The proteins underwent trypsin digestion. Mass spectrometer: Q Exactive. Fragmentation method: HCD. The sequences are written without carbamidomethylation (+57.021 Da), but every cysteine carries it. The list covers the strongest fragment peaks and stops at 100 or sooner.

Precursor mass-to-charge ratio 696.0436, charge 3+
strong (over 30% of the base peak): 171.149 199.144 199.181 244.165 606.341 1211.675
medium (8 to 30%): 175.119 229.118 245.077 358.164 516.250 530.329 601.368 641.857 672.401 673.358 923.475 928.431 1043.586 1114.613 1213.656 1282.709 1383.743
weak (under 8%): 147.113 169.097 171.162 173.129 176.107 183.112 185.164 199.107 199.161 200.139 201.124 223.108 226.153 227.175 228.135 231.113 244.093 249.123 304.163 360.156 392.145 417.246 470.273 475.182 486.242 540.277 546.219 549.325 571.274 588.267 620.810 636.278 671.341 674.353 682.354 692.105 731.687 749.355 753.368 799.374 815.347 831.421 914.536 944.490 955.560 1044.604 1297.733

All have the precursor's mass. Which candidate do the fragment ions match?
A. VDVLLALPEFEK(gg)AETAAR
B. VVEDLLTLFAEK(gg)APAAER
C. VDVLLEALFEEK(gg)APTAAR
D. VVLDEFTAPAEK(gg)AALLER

Best fit: D

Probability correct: 99%
Annotation:
169.097,int(AP)
171.149,a2
175.119,y1
199.144,b2
199.181,int(LL-CO)
201.124,int(LD-CO)
227.175,int(LL)
229.118,int(LD)
231.113,int(FT-H2O)
245.077,int(DE)
249.123,int(FT)
304.163,y2
392.145,int(DEF)
417.246,y3
530.329,y4
540.277,int(PAEK(gg))
601.368,y5
606.341,y10^2
641.857,y11^2
672.401,y6
682.354,int(PAEK(gg)AA)
914.536,y7
944.490,y16^2
1043.586,y8
1114.613,y9
1211.675,y10
1282.709,y11
1383.743,y12